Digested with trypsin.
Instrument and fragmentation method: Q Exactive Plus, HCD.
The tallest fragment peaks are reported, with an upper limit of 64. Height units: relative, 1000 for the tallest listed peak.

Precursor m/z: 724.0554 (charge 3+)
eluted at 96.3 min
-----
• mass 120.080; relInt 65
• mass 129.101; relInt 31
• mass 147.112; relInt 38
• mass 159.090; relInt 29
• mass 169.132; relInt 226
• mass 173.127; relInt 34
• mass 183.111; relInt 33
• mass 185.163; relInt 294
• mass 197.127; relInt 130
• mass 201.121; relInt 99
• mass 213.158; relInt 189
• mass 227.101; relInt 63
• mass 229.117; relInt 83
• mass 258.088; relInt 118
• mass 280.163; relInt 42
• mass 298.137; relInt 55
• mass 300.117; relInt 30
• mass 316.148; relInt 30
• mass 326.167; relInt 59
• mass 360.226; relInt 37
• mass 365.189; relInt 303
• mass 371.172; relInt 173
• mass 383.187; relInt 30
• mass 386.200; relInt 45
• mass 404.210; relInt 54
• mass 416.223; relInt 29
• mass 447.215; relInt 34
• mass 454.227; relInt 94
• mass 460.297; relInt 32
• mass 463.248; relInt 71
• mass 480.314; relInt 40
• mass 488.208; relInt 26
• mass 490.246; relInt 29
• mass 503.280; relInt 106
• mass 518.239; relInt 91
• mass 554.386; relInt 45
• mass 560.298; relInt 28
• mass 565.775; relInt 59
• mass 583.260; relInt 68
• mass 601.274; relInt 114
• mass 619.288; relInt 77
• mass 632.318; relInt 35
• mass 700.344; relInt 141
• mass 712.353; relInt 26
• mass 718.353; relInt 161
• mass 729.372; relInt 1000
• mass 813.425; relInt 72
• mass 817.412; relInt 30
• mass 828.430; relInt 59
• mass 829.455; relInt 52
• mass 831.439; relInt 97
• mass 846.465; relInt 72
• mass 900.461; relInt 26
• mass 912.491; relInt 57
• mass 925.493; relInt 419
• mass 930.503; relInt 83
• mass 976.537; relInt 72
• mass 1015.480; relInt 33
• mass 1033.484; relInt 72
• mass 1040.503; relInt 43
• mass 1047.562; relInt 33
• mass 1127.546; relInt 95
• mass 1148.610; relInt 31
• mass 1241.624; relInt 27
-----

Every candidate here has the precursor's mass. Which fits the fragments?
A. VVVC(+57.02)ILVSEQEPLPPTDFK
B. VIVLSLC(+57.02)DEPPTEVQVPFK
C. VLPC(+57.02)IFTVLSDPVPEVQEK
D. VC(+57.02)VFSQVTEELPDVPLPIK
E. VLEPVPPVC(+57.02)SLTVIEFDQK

C, sequence VLPC(+57.02)IFTVLSDPVPEVQEK. Ion matches (b and y): 1 for A, 3 for B, 13 for C, 1 for D and 2 for E.

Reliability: 99%
Marked peaks:
- 729.372: y6
- 925.493: y8
- 365.189: y6^2
- 185.163: a2
- 169.132: internal PV-28
- 213.158: b2
- 371.172: internal LPC(+57.02)
- 718.353: internal PC(+57.02)IFTV
- 197.127: internal PV
- 258.088: internal PC(+57.02)
- 503.280: y4
- 201.121: internal TV
- 831.439: b7
- 1127.546: y10
- 454.227: internal PEVQ
- 518.239: internal PC(+57.02)IF
- 930.503: b8
- 229.117: internal EV
- 619.288: internal PC(+57.02)IFT
- 813.425: b7-18
- 463.248: y8^2
- 120.080: imm(F)
- 227.101: internal PE
- 828.430: y7
- 326.167: internal VPE
- 912.491: b8-18
- 298.137: internal LSD-18
- 404.210: y3
- 386.200: y3-18
- 147.112: y1
- 632.318: y5
- 173.127: internal TV-28
- 183.111: internal TV-18
- 129.101: y1-18
- 300.117: internal SDP
- 316.148: internal LSD
- 712.353: y6-17